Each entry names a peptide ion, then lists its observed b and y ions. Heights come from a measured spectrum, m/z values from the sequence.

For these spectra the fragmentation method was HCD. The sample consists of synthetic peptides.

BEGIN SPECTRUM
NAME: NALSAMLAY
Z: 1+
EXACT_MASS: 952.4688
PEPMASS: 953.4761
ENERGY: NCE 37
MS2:
- 182.081 = 80 y1
- 186.087 = 790 b2
- 253.118 = 90 y2
- 299.171 = 1000 b3
- 386.203 = 170 b4
- 457.241 = 170 b5
- 588.281 = 120 b6
- 701.365 = 10 b7
END SPECTRUM

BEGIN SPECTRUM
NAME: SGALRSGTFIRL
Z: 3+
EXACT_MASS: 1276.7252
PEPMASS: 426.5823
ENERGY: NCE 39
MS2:
- 132.102 = 54 y1
- 145.061 = 1000 b2
- 216.098 = 107 b3
- 274.681 = 36 y4^2
- 288.203 = 482 y2
- 401.287 = 447 y3
- 475.283 = 857 y8^2
- 485.283 = 107 b5
- 531.825 = 357 y9^2
- 548.355 = 411 y4
- 567.343 = 482 y10^2
- 595.854 = 714 y11^2
- 629.337 = 71 b7
- 649.403 = 89 y5
- 706.425 = 268 y6
- 793.457 = 625 y7
END SPECTRUM

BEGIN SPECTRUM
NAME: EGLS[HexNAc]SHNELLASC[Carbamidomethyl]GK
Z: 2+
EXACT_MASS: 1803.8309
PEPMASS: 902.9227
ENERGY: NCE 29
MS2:
- 147.113 = 70 y1
- 187.071 = 50 b2
- 204.134 = 370 y2
- 300.155 = 60 b3
- 364.165 = 520 y3
- 451.197 = 1000 y4
- 522.234 = 930 y5
- 564.777 = 370 y10^2
- 608.293 = 350 y11^2
- 635.318 = 490 y6
- 748.402 = 340 y7
- 877.445 = 270 y8
- 991.488 = 740 y9
- 1128.547 = 440 y10
- 1215.579 = 250 y11
END SPECTRUM

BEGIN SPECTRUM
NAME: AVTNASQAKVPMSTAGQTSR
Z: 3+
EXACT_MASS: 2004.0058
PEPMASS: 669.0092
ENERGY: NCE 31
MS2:
- 171.113 = 260 b2
- 175.119 = 40 y1
- 262.151 = 10 y2
- 272.160 = 70 b3
- 360.685 = 10 y7^2
- 363.199 = 50 y3
- 386.203 = 40 b4
- 436.235 = 20 b9^2
- 457.241 = 120 b5
- 491.257 = 50 y4
- 518.248 = 360 y10^2
- 544.273 = 10 b6
- 548.279 = 370 y5
- 567.782 = 40 y11^2
- 619.316 = 270 y6
- 631.830 = 20 y12^2
- 667.348 = 50 y13^2
- 672.331 = 30 b7
- 720.363 = 180 y7
- 731.378 = 40 y14^2
- 743.368 = 80 b8
- 774.894 = 250 y15^2
- 807.396 = 460 y8
- 810.412 = 140 y16^2
- 867.434 = 160 y17^2
- 871.463 = 50 b9
- 917.957 = 400 y18^2
- 938.436 = 160 y9
- 970.532 = 230 b10
- 1035.489 = 1000 y10
- 1134.557 = 140 y11
- 1262.652 = 30 y12
- 1333.689 = 20 y13
END SPECTRUM

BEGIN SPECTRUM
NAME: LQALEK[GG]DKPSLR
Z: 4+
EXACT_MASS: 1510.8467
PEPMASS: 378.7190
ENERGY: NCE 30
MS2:
- 175.119 = 230 y1
- 236.648 = 220 y4^2
- 242.150 = 250 b2
- 288.203 = 170 y2
- 300.695 = 50 y5^2
- 313.187 = 200 b3
- 358.208 = 50 y6^2
- 375.235 = 200 y3
- 472.288 = 1000 y4
- 479.277 = 160 y7^2
- 543.799 = 290 y8^2
- 600.383 = 200 y5
- 635.859 = 50 y10^2
- 715.410 = 210 y6
END SPECTRUM

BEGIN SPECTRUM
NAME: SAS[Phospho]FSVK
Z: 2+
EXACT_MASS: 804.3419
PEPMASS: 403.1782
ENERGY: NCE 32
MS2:
- 147.113 = 1000 y1
- 159.076 = 90 b2
- 240.644 = 10 y4^2
- 246.181 = 210 y2
- 333.213 = 510 y3
- 480.282 = 250 y4
END SPECTRUM

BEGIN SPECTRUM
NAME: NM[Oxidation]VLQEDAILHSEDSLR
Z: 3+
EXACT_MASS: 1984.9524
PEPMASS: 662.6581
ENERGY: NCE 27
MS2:
- 175.119 = 30 y1
- 262.086 = 840 b2
- 361.154 = 370 b3
- 375.235 = 120 y3
- 422.201 = 90 y7^2
- 474.238 = 80 b4
- 478.743 = 60 y8^2
- 490.262 = 30 y4
- 535.285 = 30 y9^2
- 570.804 = 90 y10^2
- 602.297 = 20 b5
- 619.305 = 50 y5
- 628.318 = 120 y11^2
- 684.335 = 30 b12^2
- 692.839 = 270 y12^2
- 706.337 = 200 y6
- 748.856 = 190 b13^2
- 756.868 = 450 y13^2
- 813.410 = 1000 y14^2
- 843.396 = 250 y7
- 862.944 = 720 y15^2
- 917.403 = 10 b8
- 956.480 = 170 y8
- 1030.487 = 10 b9
- 1069.564 = 40 y9
- 1140.601 = 30 y10
- 1255.628 = 30 y11
- 1384.670 = 30 y12
END SPECTRUM

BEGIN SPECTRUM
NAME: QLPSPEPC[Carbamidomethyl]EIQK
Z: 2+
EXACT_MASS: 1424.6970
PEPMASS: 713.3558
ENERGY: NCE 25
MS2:
- 147.113 = 30 y1
- 242.150 = 260 b2
- 275.171 = 20 y2
- 339.203 = 20 b3
- 388.255 = 20 y3
- 426.235 = 20 b4
- 500.742 = 410 y8^2
- 544.258 = 50 y9^2
- 592.784 = 1000 y10^2
- 649.326 = 40 y11^2
- 774.381 = 260 y6
- 903.424 = 20 y7
- 1000.477 = 250 y8
- 1038.456 = 10 b9
- 1087.509 = 50 y9
- 1184.562 = 610 y10
END SPECTRUM

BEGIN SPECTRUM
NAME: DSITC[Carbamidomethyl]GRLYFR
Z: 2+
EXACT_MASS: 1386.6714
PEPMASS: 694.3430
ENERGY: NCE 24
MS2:
- 175.119 = 100 y1
- 203.066 = 10 b2
- 316.150 = 10 b3
- 322.187 = 20 y2
- 417.198 = 30 b4
- 485.251 = 20 y3
- 486.248 = 20 y7^2
- 536.771 = 20 y8^2
- 593.313 = 20 y9^2
- 598.335 = 20 y4
- 636.830 = 1000 y10^2
- 790.351 = 20 b7
- 1066.499 = 20 b9
- 1213.567 = 60 b10
END SPECTRUM

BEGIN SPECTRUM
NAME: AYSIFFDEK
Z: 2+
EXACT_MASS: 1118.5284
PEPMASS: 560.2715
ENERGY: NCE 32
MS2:
- 147.113 = 100 y1
- 235.108 = 333 b2
- 276.155 = 256 y2
- 322.140 = 156 b3
- 343.163 = 22 y5^2
- 391.182 = 222 y3
- 538.251 = 322 y4
- 685.319 = 745 y5
- 798.403 = 222 y6
- 885.435 = 1000 y7
- 1048.499 = 44 y8
END SPECTRUM